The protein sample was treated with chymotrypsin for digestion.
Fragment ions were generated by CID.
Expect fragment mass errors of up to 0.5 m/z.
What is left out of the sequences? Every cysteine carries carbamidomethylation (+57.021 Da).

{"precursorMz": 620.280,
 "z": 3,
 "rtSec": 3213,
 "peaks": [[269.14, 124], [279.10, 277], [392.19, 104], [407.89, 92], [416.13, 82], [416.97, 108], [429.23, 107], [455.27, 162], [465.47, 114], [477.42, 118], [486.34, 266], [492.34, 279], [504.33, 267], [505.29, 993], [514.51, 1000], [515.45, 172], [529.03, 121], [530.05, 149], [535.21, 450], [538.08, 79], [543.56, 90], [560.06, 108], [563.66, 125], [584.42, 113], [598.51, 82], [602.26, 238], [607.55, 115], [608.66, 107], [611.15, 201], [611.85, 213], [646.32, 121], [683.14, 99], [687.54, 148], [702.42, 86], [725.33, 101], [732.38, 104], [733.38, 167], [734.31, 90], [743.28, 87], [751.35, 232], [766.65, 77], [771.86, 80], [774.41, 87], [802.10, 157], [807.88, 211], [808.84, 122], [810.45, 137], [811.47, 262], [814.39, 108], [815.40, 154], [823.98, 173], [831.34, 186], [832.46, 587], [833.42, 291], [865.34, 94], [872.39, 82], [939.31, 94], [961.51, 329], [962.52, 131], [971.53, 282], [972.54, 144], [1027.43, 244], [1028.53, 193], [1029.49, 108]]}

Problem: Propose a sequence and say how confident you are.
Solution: VLSGDTCVPVGQCGCLH
Posterior probability: 99%
Also possible: none in contention

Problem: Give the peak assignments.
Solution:
mz,ion
269.14,y_2
416.97,b_8++
429.23,y_3
465.47,b_9++
486.34,y_4
514.51,y_9++
543.56,b_11++
598.51,b_12-H2O++
607.55,b_12++
646.32,y_5
687.54,b_13++
733.38,b_7
734.31,b_7 iso1
774.41,y_6
814.39,b_8-H2O or y_7-NH3
823.98,y_15++
831.34,y_7
832.46,b_8
833.42,b_8 iso1
1027.43,y_9

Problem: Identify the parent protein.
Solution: IgGFc-binding protein (FCGBP, Q9Y6R7), residues 2378 to 2394.

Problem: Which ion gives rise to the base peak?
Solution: m/z 514.51 = y_9++; the last 9 residues (PVGQCGCLH), charge 2+.